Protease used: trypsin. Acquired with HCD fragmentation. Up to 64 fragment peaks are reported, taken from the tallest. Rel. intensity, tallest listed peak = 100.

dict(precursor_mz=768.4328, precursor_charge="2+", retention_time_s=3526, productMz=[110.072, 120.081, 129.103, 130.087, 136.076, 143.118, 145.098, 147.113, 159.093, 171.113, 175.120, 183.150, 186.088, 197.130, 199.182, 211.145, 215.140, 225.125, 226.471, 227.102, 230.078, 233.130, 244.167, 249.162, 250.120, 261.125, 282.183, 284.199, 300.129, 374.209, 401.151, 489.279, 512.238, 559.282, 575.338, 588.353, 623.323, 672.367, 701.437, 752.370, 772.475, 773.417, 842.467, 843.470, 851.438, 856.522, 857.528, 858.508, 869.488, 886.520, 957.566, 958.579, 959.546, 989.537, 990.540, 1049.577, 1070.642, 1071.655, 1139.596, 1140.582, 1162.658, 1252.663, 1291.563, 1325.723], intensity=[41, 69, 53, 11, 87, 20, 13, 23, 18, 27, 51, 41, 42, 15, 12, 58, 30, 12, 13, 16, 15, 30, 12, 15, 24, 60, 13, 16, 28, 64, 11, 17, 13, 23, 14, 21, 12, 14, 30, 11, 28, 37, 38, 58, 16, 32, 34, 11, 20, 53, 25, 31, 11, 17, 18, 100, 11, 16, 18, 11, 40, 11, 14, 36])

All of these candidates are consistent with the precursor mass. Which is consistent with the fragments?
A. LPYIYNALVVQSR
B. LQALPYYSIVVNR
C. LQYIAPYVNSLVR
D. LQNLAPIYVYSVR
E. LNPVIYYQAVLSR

A.

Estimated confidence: near certain, 99%
Annotation: 1049.577 [y9], 136.076 [Imm-Y], 374.209 [b3], 211.145 [b2], 886.520 [y8], 175.120 [y1], 183.150 [a2], 1162.658 [y10], 1325.723 [y11], 701.437 [y6], 772.475 [y7], 588.353 [y5], 869.488 [y8-NH3], 489.279 [y4], 284.199 [internal-ALV]
Likely interfering peptide: ANNYLTPALSVLEK [z=2] - 147.113 [y1], 186.088 [b2], 300.129 [b3], 575.338 [y5], 856.522 [y8], 957.566 [y9]